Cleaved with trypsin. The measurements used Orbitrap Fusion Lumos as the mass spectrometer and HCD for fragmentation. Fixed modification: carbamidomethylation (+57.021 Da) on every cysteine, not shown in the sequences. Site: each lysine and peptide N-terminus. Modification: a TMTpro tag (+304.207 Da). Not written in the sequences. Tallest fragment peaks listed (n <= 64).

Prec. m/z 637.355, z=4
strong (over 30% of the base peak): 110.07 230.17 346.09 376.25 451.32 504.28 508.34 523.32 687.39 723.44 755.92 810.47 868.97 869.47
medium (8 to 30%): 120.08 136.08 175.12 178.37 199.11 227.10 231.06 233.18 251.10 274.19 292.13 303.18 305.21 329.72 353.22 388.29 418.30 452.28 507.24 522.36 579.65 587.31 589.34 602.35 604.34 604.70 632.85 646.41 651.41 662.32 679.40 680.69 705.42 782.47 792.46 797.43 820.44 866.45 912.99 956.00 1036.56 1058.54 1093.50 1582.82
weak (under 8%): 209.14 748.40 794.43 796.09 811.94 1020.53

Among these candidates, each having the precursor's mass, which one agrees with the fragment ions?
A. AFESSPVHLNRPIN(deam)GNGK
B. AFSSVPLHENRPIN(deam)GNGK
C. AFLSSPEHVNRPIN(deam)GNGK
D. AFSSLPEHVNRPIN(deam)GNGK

Answer: C
Totals of matched b and y ions: 7 for A, 7 for B, 17 for C and 15 for D.

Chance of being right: 95%
Peak annotations: [(110.07, "H immonium"), (120.08, "F immonium"), (199.11, "internal-PE-CO"), (227.10, "internal-PE"), (305.21, "intact tag"), (376.25, "b1"), (451.32, "y1"), (504.28, "y11+++"), (508.34, "y2"), (523.32, "b2"), (579.65, "y13+++"), (587.31, "b8++"), (632.85, "p-H2O++++"), (679.40, "y4"), (687.39, "y10++"), (705.42, "b4-H2O"), (723.44, "b4"), (755.92, "y11++"), (782.47, "a5"), (792.46, "b5-H2O"), (794.43, "y5"), (810.47, "b5"), (811.94, "b12-NH3++"), (820.44, "b12++"), (868.97, "y13++"), (869.47, "y13++ M+1"), (956.00, "y15++"), (1036.56, "b7")]